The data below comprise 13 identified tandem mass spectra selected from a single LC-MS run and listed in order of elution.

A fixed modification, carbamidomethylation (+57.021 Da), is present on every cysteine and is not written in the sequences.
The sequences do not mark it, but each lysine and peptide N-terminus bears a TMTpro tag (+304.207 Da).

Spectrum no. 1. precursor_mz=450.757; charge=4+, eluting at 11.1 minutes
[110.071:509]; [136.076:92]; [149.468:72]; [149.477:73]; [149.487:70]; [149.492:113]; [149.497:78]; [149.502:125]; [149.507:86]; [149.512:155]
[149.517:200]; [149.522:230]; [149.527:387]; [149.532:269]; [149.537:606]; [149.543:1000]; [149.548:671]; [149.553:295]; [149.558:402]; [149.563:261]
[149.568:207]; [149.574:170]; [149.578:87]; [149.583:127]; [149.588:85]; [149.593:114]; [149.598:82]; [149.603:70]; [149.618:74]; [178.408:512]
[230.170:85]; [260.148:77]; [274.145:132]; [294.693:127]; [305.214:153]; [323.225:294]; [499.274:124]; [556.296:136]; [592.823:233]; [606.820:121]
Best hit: FYRPENTHK 0.90
Molecular formula: C70[13C]14H128N18[15N]4O21
Peaks accounted for:
[110.071:509] "Imm-H"; [136.076:92] "Imm-Y"; [149.468:72] "none"; [149.477:73] "none"; [149.487:70] "none"; [149.492:113] "none"; [149.497:78] "none"; [149.502:125] "none"; [149.507:86] "none"; [149.512:155] "none"
[149.517:200] "none"; [149.522:230] "none"; [149.527:387] "none"; [149.532:269] "none"; [149.537:606] "none"; [149.543:1000] "none"; [149.548:671] "none"; [149.553:295] "none"; [149.558:402] "none"; [149.563:261] "none"
[149.568:207] "none"; [149.574:170] "none"; [149.578:87] "none"; [149.583:127] "none"; [149.588:85] "none"; [149.593:114] "none"; [149.598:82] "none"; [149.603:70] "none"; [149.618:74] "none"; [178.408:512] "none"
[230.170:85] "none"; [260.148:77] "none"; [274.145:132] "none"; [294.693:127] "y2(2+)"; [305.214:153] "whole tag"; [323.225:294] "none"; [499.274:124] "b5(2+)"; [556.296:136] "b6(2+)"; [592.823:233] "none"; [606.820:121] "b7(2+)"

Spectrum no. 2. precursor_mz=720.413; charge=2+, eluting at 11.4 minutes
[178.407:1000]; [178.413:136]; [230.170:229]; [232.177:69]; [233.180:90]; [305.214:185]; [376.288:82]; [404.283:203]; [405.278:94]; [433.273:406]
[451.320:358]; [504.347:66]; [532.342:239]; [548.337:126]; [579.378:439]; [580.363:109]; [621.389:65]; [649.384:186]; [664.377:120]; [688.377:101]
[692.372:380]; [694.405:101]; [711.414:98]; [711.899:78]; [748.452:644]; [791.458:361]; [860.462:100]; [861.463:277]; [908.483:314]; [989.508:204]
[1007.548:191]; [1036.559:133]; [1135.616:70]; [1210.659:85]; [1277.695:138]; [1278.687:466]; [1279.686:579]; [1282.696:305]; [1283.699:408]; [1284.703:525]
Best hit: QVCPAEK 0.99
Molecular formula: C50[13C]14H108N12[15N]4O18S
Peaks accounted for:
[178.407:1000] "none"; [178.413:136] "none"; [230.170:229] "none"; [232.177:69] "none"; [233.180:90] "none"; [305.214:185] "whole tag"; [376.288:82] "none"; [404.283:203] "none"; [405.278:94] "a1"; [433.273:406] "b1"
[451.320:358] "y1"; [504.347:66] "a2"; [532.342:239] "b2"; [548.337:126] "none"; [579.378:439] "none"; [580.363:109] "y2"; [621.389:65] "none"; [649.384:186] "none"; [664.377:120] "a3"; [688.377:101] "none"
[692.372:380] "b3"; [694.405:101] "none"; [711.414:98] "precursor-H2O(2+)"; [711.899:78] "precursor-NH3(2+)"; [748.452:644] "y4"; [791.458:361] "none"; [860.462:100] "b5"; [861.463:277] "none"; [908.483:314] "y5"; [989.508:204] "b6"
[1007.548:191] "y6"; [1036.559:133] "none"; [1135.616:70] "none"; [1210.659:85] "none"; [1277.695:138] "none"; [1278.687:466] "none"; [1279.686:579] "none"; [1282.696:305] "none"; [1283.699:408] "none"; [1284.703:525] "none"

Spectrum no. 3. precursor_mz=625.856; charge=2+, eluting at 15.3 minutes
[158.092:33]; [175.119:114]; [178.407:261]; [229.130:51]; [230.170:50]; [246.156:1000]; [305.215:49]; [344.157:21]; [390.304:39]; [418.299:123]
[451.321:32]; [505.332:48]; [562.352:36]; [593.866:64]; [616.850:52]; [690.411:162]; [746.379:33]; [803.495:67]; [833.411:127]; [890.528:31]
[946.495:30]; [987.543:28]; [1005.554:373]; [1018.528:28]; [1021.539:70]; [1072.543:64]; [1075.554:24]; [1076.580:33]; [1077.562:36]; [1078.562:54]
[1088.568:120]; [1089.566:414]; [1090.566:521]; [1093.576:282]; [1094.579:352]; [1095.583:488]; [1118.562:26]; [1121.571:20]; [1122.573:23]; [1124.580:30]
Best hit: LSGQLSDAR 0.99
Molecular formula: C46[13C]7H92N14[15N]2O18
Peaks accounted for:
[158.092:33] "y1-NH3"; [175.119:114] "y1"; [178.407:261] "none"; [229.130:51] "y2-NH3"; [230.170:50] "none"; [246.156:1000] "y2"; [305.215:49] "whole tag"; [344.157:21] "y3-NH3"; [390.304:39] "a1"; [418.299:123] "b1"
[451.321:32] "none"; [505.332:48] "b2"; [562.352:36] "b3"; [593.866:64] "none"; [616.850:52] "precursor-H2O(2+)"; [690.411:162] "b4"; [746.379:33] "y7"; [803.495:67] "b5"; [833.411:127] "y8"; [890.528:31] "b6"
[946.495:30] "none"; [987.543:28] "b7-H2O"; [1005.554:373] "b7"; [1018.528:28] "none"; [1021.539:70] "none"; [1072.543:64] "none"; [1075.554:24] "none"; [1076.580:33] "none"; [1077.562:36] "none"; [1078.562:54] "none"
[1088.568:120] "none"; [1089.566:414] "none"; [1090.566:521] "none"; [1093.576:282] "none"; [1094.579:352] "none"; [1095.583:488] "none"; [1118.562:26] "none"; [1121.571:20] "none"; [1122.573:23] "none"; [1124.580:30] "none"

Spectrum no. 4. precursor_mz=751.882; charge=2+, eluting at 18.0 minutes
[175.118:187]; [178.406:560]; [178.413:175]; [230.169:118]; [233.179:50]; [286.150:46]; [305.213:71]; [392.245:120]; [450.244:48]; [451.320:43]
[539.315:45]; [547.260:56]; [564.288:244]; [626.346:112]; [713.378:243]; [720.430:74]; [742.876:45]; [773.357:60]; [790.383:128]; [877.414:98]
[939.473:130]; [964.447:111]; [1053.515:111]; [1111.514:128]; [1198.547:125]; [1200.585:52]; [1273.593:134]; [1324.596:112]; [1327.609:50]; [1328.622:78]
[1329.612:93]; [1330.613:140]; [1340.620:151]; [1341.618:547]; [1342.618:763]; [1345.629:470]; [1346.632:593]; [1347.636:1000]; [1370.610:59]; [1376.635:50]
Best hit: SFSSPENFQR 0.99
Molecular formula: C60[13C]7H100N16[15N]2O21
Peaks accounted for:
[175.118:187] "y1"; [178.406:560] "none"; [178.413:175] "none"; [230.169:118] "none"; [233.179:50] "none"; [286.150:46] "y2-NH3"; [305.213:71] "whole tag"; [392.245:120] "b1"; [450.244:48] "y3"; [451.320:43] "none"
[539.315:45] "b2"; [547.260:56] "y4-NH3"; [564.288:244] "y4"; [626.346:112] "b3"; [713.378:243] "b4"; [720.430:74] "none"; [742.876:45] "precursor-H2O(2+)"; [773.357:60] "y6-NH3"; [790.383:128] "y6"; [877.414:98] "y7"
[939.473:130] "b6"; [964.447:111] "y8"; [1053.515:111] "b7"; [1111.514:128] "y9"; [1198.547:125] "none"; [1200.585:52] "b8"; [1273.593:134] "none"; [1324.596:112] "none"; [1327.609:50] "none"; [1328.622:78] "none"
[1329.612:93] "none"; [1330.613:140] "none"; [1340.620:151] "none"; [1341.618:547] "none"; [1342.618:763] "none"; [1345.629:470] "none"; [1346.632:593] "none"; [1347.636:1000] "none"; [1370.610:59] "none"; [1376.635:50] "none"

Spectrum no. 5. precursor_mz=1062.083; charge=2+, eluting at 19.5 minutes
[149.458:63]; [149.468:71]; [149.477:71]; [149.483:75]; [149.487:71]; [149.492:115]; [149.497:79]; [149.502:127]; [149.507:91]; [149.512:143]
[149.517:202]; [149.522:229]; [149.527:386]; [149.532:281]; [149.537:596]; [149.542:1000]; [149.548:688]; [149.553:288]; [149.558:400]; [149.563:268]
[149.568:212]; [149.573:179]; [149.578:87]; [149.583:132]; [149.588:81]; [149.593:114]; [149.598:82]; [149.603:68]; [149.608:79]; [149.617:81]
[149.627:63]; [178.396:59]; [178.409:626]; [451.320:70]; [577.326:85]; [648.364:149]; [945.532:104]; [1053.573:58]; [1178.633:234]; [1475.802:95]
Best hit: GSQAPSLPNTSEAQK 0.90
Molecular formula: C78[13C]14H153N21[15N]4O31
Peaks accounted for:
[149.458:63] "none"; [149.468:71] "none"; [149.477:71] "none"; [149.483:75] "none"; [149.487:71] "none"; [149.492:115] "none"; [149.497:79] "none"; [149.502:127] "none"; [149.507:91] "none"; [149.512:143] "none"
[149.517:202] "none"; [149.522:229] "none"; [149.527:386] "none"; [149.532:281] "none"; [149.537:596] "none"; [149.542:1000] "none"; [149.548:688] "none"; [149.553:288] "none"; [149.558:400] "none"; [149.563:268] "none"
[149.568:212] "none"; [149.573:179] "none"; [149.578:87] "none"; [149.583:132] "none"; [149.588:81] "none"; [149.593:114] "none"; [149.598:82] "none"; [149.603:68] "none"; [149.608:79] "none"; [149.617:81] "none"
[149.627:63] "none"; [178.396:59] "none"; [178.409:626] "none"; [451.320:70] "y1"; [577.326:85] "b3"; [648.364:149] "b4"; [945.532:104] "b7"; [1053.573:58] "precursor-NH3(2+)"; [1178.633:234] "y8"; [1475.802:95] "y11"

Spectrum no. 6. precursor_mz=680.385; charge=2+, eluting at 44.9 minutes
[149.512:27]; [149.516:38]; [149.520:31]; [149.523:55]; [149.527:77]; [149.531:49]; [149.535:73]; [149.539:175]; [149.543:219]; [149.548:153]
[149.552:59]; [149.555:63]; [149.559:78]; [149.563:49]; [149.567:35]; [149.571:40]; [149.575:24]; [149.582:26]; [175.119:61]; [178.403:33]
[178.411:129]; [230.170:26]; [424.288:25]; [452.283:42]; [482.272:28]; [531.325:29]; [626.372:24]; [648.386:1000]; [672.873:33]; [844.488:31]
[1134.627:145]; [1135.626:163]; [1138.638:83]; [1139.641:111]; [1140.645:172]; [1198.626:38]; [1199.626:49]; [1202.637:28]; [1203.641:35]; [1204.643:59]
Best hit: FLSSM[+15.9949]SVLR 0.90
Molecular formula: C54[13C]7H103N13[15N]2O17S
Peaks accounted for:
[149.512:27] "none"; [149.516:38] "none"; [149.520:31] "none"; [149.523:55] "none"; [149.527:77] "none"; [149.531:49] "none"; [149.535:73] "none"; [149.539:175] "none"; [149.543:219] "none"; [149.548:153] "none"
[149.552:59] "none"; [149.555:63] "none"; [149.559:78] "none"; [149.563:49] "none"; [149.567:35] "none"; [149.571:40] "none"; [149.575:24] "none"; [149.582:26] "none"; [175.119:61] "y1"; [178.403:33] "none"
[178.411:129] "none"; [230.170:26] "none"; [424.288:25] "a1"; [452.283:42] "b1"; [482.272:28] "none"; [531.325:29] "none"; [626.372:24] "none"; [648.386:1000] "precursor-CH4SO(2+)"; [672.873:33] "none"; [844.488:31] "y8-CH4SO"
[1134.627:145] "none"; [1135.626:163] "none"; [1138.638:83] "none"; [1139.641:111] "none"; [1140.645:172] "none"; [1198.626:38] "none"; [1199.626:49] "none"; [1202.637:28] "none"; [1203.641:35] "none"; [1204.643:59] "none"

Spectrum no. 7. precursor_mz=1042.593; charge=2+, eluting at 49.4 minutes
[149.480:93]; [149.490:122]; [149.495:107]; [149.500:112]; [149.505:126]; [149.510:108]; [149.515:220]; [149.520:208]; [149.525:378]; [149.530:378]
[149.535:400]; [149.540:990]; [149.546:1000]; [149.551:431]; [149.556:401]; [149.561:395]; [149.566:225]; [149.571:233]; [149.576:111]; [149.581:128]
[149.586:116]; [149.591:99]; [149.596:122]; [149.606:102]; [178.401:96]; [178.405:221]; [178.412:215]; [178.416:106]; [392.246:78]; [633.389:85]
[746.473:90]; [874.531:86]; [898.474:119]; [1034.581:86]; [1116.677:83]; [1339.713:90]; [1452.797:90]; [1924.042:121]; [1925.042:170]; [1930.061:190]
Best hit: SLQLQLQAPSGNTVPAR 0.90
Molecular formula: C84[13C]7H155N25[15N]2O28
Peaks accounted for:
[149.480:93] "none"; [149.490:122] "none"; [149.495:107] "none"; [149.500:112] "none"; [149.505:126] "none"; [149.510:108] "none"; [149.515:220] "none"; [149.520:208] "none"; [149.525:378] "none"; [149.530:378] "none"
[149.535:400] "none"; [149.540:990] "none"; [149.546:1000] "none"; [149.551:431] "none"; [149.556:401] "none"; [149.561:395] "none"; [149.566:225] "none"; [149.571:233] "none"; [149.576:111] "none"; [149.581:128] "none"
[149.586:116] "none"; [149.591:99] "none"; [149.596:122] "none"; [149.606:102] "none"; [178.401:96] "none"; [178.405:221] "none"; [178.412:215] "none"; [178.416:106] "none"; [392.246:78] "b1"; [633.389:85] "b3"
[746.473:90] "b4"; [874.531:86] "b5"; [898.474:119] "y9"; [1034.581:86] "none"; [1116.677:83] "none"; [1339.713:90] "none"; [1452.797:90] "none"; [1924.042:121] "none"; [1925.042:170] "none"; [1930.061:190] "none"

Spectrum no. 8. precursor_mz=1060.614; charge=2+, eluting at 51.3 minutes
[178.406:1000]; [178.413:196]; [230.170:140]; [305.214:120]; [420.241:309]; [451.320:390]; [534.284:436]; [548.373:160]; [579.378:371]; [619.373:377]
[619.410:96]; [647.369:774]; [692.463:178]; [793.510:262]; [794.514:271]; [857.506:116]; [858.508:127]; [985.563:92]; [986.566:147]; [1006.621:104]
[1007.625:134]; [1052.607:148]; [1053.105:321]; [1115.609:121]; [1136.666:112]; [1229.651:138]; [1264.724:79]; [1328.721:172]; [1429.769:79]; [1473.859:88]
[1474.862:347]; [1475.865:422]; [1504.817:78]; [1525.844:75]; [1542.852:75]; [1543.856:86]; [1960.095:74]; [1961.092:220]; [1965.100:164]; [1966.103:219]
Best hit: DNLPLQENVTIQK 0.99
Molecular formula: C81[13C]14H160N20[15N]4O29
Peaks accounted for:
[178.406:1000] "none"; [178.413:196] "none"; [230.170:140] "none"; [305.214:120] "whole tag"; [420.241:309] "b1"; [451.320:390] "y1"; [534.284:436] "b2"; [548.373:160] "none"; [579.378:371] "y2"; [619.373:377] "a3"
[619.410:96] "none"; [647.369:774] "b3"; [692.463:178] "y3"; [793.510:262] "y4"; [794.514:271] "none"; [857.506:116] "b5"; [858.508:127] "b5+i"; [985.563:92] "b6"; [986.566:147] "none"; [1006.621:104] "y6"
[1007.625:134] "none"; [1052.607:148] "none"; [1053.105:321] "none"; [1115.609:121] "none"; [1136.666:112] "none"; [1229.651:138] "none"; [1264.724:79] "none"; [1328.721:172] "none"; [1429.769:79] "none"; [1473.859:88] "y10"
[1474.862:347] "none"; [1475.865:422] "none"; [1504.817:78] "none"; [1525.844:75] "none"; [1542.852:75] "none"; [1543.856:86] "none"; [1960.095:74] "none"; [1961.092:220] "none"; [1965.100:164] "none"; [1966.103:219] "none"

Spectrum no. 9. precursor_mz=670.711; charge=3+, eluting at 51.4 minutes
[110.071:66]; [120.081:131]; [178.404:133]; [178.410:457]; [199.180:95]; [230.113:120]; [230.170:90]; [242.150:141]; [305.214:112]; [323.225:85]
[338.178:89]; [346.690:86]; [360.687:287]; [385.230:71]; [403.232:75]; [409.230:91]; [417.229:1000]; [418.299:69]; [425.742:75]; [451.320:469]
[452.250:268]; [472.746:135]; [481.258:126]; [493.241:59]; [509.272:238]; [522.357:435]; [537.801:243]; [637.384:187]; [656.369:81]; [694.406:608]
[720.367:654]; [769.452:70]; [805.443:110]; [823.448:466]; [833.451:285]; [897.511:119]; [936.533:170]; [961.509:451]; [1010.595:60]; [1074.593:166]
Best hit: M[+15.9949]GPNLQLIEGDAK 0.99
Molecular formula: C75[13C]14H150N18[15N]4O27S
Peaks accounted for:
[110.071:66] "none"; [120.081:131] "none"; [178.404:133] "none"; [178.410:457] "none"; [199.180:95] "none"; [230.113:120] "none"; [230.170:90] "none"; [242.150:141] "int LQ"; [305.214:112] "whole tag"; [323.225:85] "none"
[338.178:89] "none"; [346.690:86] "none"; [360.687:287] "none"; [385.230:71] "none"; [403.232:75] "none"; [409.230:91] "none"; [417.229:1000] "none"; [418.299:69] "none"; [425.742:75] "none"; [451.320:469] "y1"
[452.250:268] "b1"; [472.746:135] "none"; [481.258:126] "none"; [493.241:59] "none"; [509.272:238] "b2"; [522.357:435] "y2"; [537.801:243] "none"; [637.384:187] "y3"; [656.369:81] "b4-CH4SO"; [694.406:608] "y4"
[720.367:654] "b4"; [769.452:70] "b5-CH4SO"; [805.443:110] "y5-H2O"; [823.448:466] "y5"; [833.451:285] "b5"; [897.511:119] "b6-CH4SO"; [936.533:170] "y6"; [961.509:451] "b6"; [1010.595:60] "b7-CH4SO"; [1074.593:166] "b7"

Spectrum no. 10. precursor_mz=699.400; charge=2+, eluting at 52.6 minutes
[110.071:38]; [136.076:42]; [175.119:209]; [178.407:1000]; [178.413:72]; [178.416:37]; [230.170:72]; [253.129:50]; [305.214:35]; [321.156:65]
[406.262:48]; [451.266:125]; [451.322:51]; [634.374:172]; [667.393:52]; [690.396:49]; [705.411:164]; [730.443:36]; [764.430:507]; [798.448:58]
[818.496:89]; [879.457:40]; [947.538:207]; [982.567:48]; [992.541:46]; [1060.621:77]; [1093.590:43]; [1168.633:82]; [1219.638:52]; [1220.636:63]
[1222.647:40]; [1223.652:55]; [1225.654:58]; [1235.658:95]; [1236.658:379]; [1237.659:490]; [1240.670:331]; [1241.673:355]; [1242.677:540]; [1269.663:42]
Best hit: TLDAIELYR 0.99
Molecular formula: C57[13C]7H105N13[15N]2O19
Peaks accounted for:
[110.071:38] "none"; [136.076:42] "Imm-Y"; [175.119:209] "y1"; [178.407:1000] "none"; [178.413:72] "none"; [178.416:37] "none"; [230.170:72] "none"; [253.129:50] "none"; [305.214:35] "whole tag"; [321.156:65] "y2-NH3"
[406.262:48] "b1"; [451.266:125] "y3"; [451.322:51] "none"; [634.374:172] "b3"; [667.393:52] "none"; [690.396:49] "precursor-H2O(2+)"; [705.411:164] "b4"; [730.443:36] "none"; [764.430:507] "y6"; [798.448:58] "none"
[818.496:89] "b5"; [879.457:40] "y7"; [947.538:207] "b6"; [982.567:48] "none"; [992.541:46] "y8"; [1060.621:77] "b7"; [1093.590:43] "none"; [1168.633:82] "none"; [1219.638:52] "none"; [1220.636:63] "none"
[1222.647:40] "none"; [1223.652:55] "none"; [1225.654:58] "none"; [1235.658:95] "none"; [1236.658:379] "none"; [1237.659:490] "none"; [1240.670:331] "none"; [1241.673:355] "none"; [1242.677:540] "none"; [1269.663:42] "none"

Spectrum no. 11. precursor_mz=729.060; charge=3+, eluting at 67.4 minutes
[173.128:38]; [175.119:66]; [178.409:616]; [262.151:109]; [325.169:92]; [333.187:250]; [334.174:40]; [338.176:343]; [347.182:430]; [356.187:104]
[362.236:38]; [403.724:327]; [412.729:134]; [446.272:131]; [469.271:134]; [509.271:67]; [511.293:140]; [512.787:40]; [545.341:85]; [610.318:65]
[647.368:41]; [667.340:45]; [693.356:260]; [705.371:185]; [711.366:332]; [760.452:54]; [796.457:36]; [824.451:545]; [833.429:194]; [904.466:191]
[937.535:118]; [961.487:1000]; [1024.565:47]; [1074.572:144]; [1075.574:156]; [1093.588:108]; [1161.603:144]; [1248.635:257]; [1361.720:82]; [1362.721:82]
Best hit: GM[+15.9949]TTLLSSLGAQCVIASR 0.99
Molecular formula: C85[13C]7H162N24[15N]2O30S2
Peaks accounted for:
[173.128:38] "none"; [175.119:66] "y1"; [178.409:616] "none"; [262.151:109] "y2"; [325.169:92] "none"; [333.187:250] "y3"; [334.174:40] "none"; [338.176:343] "none"; [347.182:430] "none"; [356.187:104] "none"
[362.236:38] "b1"; [403.724:327] "none"; [412.729:134] "none"; [446.272:131] "y4"; [469.271:134] "none"; [509.271:67] "b2"; [511.293:140] "none"; [512.787:40] "none"; [545.341:85] "y5"; [610.318:65] "b3"
[647.368:41] "b4-CH4SO"; [667.340:45] "none"; [693.356:260] "b4-H2O"; [705.371:185] "y6"; [711.366:332] "b4"; [760.452:54] "b5-CH4SO"; [796.457:36] "a5"; [824.451:545] "b5"; [833.429:194] "y7"; [904.466:191] "y8"
[937.535:118] "b6"; [961.487:1000] "y9"; [1024.565:47] "b7"; [1074.572:144] "y10"; [1075.574:156] "y10+i"; [1093.588:108] "b8-H2O"; [1161.603:144] "y11"; [1248.635:257] "y12"; [1361.720:82] "y13"; [1362.721:82] "y13+i"

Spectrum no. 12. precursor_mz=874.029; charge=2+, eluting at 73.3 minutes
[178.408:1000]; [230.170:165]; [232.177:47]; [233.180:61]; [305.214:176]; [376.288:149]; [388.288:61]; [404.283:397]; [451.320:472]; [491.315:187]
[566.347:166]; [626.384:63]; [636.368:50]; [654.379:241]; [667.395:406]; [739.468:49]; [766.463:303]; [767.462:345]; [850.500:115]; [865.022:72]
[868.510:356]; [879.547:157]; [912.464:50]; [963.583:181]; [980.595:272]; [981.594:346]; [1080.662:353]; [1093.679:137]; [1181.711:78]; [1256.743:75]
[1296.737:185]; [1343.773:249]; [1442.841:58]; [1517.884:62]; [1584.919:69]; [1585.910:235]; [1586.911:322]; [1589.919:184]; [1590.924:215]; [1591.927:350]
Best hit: VSYLTLVTDK 0.99
Molecular formula: C68[13C]14H137N13[15N]4O23
Peaks accounted for:
[178.408:1000] "none"; [230.170:165] "none"; [232.177:47] "none"; [233.180:61] "none"; [305.214:176] "whole tag"; [376.288:149] "a1"; [388.288:61] "none"; [404.283:397] "b1"; [451.320:472] "y1"; [491.315:187] "b2"
[566.347:166] "y2"; [626.384:63] "a3"; [636.368:50] "b3-H2O"; [654.379:241] "b3"; [667.395:406] "y3"; [739.468:49] "a4"; [766.463:303] "y4"; [767.462:345] "b4"; [850.500:115] "b5-H2O"; [865.022:72] "precursor-H2O(2+)"
[868.510:356] "b5"; [879.547:157] "y5"; [912.464:50] "none"; [963.583:181] "b6-H2O"; [980.595:272] "y6"; [981.594:346] "b6"; [1080.662:353] "b7"; [1093.679:137] "y7"; [1181.711:78] "b8"; [1256.743:75] "y8"
[1296.737:185] "b9"; [1343.773:249] "y9"; [1442.841:58] "none"; [1517.884:62] "none"; [1584.919:69] "none"; [1585.910:235] "none"; [1586.911:322] "none"; [1589.919:184] "none"; [1590.924:215] "none"; [1591.927:350] "none"

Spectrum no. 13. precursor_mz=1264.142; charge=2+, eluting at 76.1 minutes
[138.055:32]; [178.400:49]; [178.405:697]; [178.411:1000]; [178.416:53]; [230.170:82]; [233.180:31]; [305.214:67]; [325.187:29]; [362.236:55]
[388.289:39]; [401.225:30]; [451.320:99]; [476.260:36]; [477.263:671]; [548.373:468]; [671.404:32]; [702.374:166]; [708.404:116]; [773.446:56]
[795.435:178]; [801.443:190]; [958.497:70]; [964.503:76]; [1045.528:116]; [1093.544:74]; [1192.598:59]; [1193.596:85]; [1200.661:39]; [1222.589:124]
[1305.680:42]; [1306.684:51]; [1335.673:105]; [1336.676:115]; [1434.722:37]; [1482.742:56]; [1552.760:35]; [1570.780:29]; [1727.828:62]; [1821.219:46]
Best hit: GDPQVYEELFSYSCPK 0.99
Molecular formula: C102[13C]14H173N21[15N]4O35S
Peaks accounted for:
[138.055:32] "none"; [178.400:49] "none"; [178.405:697] "none"; [178.411:1000] "none"; [178.416:53] "none"; [230.170:82] "none"; [233.180:31] "none"; [305.214:67] "whole tag"; [325.187:29] "int PQV"; [362.236:55] "b1"
[388.289:39] "none"; [401.225:30] "none"; [451.320:99] "y1"; [476.260:36] "none"; [477.263:671] "b2"; [548.373:468] "y2"; [671.404:32] "none"; [702.374:166] "b4"; [708.404:116] "y3"; [773.446:56] "a5"
[795.435:178] "y4"; [801.443:190] "b5"; [958.497:70] "y5"; [964.503:76] "b6"; [1045.528:116] "y6"; [1093.544:74] "b7"; [1192.598:59] "y7"; [1193.596:85] "y7+i"; [1200.661:39] "none"; [1222.589:124] "b8"
[1305.680:42] "y8"; [1306.684:51] "y8+i"; [1335.673:105] "b9"; [1336.676:115] "b9+i"; [1434.722:37] "y9"; [1482.742:56] "b10"; [1552.760:35] "b11-NH3"; [1570.780:29] "none"; [1727.828:62] "none"; [1821.219:46] "none"

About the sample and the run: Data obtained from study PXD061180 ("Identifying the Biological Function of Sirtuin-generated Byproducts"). The specimen is from Homo sapiens. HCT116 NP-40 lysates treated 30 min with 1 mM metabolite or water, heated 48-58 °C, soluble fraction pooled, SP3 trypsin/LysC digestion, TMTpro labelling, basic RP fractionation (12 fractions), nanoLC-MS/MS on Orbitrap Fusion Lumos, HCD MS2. Sample conditions: strain: HCT116; material: cell lysate; extract: soluble fraction after 48-58 °C heat gradient; multiplexed treatments: water control, O-acetyl-ADP-ribose, ADP-ribose, nicotinamide, NAD, AMP (1 mM each). Proteins were cut into peptides with trypsin. Recorded with HCD fragmentation (instrument: Orbitrap Fusion Lumos).